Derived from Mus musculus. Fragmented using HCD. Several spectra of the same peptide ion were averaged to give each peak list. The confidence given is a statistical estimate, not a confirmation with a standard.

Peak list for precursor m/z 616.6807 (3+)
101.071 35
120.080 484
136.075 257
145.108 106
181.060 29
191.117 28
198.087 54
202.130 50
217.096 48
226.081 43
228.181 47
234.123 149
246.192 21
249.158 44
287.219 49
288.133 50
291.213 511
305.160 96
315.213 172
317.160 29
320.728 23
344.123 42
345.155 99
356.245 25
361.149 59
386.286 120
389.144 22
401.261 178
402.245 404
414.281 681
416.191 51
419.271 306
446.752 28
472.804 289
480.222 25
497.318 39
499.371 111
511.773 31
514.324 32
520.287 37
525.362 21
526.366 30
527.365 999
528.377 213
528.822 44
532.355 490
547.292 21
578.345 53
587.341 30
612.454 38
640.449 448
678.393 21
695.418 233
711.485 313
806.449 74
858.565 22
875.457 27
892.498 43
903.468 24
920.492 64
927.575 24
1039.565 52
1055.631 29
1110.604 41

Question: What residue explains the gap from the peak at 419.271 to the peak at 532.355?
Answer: It works out to 113.084, which fits leucine or isoleucine (L/I) (residue mass 113.084).

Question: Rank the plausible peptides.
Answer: {"[iTRAQ4plex]-GLVLIAFS[Phospho]QYLQK[iTRAQ4plex]": "99%"}

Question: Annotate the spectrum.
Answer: imm. Q (101.071), imm. F (120.080), imm. Y (136.075), cleaved tag (145.108), b1 (202.130), a2 (287.219), y1 (291.213), b2 (315.213), a3 (386.286), y2-18 (401.261), y2-17 (402.245), b3 (414.281), y2 (419.271), y6-98^2 (446.752), a4 (499.371), y7-98^2 (520.287), b4 (527.365), b4 13C (528.377), y3 (532.355), a5 (612.454), b5 (640.449), y4-17 (678.393), y4 (695.418), b6 (711.485), y5-17 (806.449), y6-98 (892.498), b8-98 (927.575), y7-98 (1039.565), b9-98 (1055.631), y8-98 (1110.604)